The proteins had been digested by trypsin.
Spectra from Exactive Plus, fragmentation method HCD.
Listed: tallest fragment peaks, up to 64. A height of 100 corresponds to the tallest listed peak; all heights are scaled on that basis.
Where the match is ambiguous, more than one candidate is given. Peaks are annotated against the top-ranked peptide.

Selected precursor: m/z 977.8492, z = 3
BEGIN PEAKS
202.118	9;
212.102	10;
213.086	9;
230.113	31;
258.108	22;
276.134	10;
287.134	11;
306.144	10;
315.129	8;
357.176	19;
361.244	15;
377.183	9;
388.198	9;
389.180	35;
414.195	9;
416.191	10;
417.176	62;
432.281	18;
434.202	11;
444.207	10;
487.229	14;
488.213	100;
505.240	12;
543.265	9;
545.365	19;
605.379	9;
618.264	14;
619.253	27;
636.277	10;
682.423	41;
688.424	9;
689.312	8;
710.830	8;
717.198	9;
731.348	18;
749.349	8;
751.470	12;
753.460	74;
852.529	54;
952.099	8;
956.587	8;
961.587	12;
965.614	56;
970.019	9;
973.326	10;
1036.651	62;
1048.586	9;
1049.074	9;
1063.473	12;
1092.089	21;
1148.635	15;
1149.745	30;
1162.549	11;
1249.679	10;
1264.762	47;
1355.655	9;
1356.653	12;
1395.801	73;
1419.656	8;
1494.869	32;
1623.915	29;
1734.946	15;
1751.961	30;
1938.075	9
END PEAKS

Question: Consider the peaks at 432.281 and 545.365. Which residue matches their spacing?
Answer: For a gap of 113.084, the match is leucine or isoleucine (L/I), with residue mass 113.084.

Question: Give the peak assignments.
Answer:
361.244,y3
432.281,y4
545.365,y5
682.423,y6
753.460,y7
852.529,y8
965.614,y9
1036.651,y10
1149.745,y11
1264.762,y12
1395.801,y13
1494.869,y14
1623.915,y15
1751.961,y16
1938.075,y18
1092.089,y21(2+)
1148.635,y22(2+)
1249.679,y24(2+)
230.113,b2
287.134,b3
434.202,b4
505.240,b5
636.277,b6
1734.946,y16-17
212.102,b2-18
213.086,b2-17
416.191,b4-18
417.176,b4-17
487.229,b5-18
488.213,b5-17
618.264,b6-18
619.253,b6-17
731.348,b7-18
1162.549,b12-18
1419.656,b14-18
202.118,a2
258.108,int QE
276.134,int GFA
306.144,int TGF
357.176,int VQE
377.183,int TGFA
444.207,int SVQE

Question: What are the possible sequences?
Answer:
1. QTGFAMLSSASVQEVMDLALVAHLATLK | 99%

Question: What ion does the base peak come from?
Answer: The annotation at m/z 488.213 is b5-17, which stands for the first 5 residues (QTGFA), charge 1+ after loss of ammonia.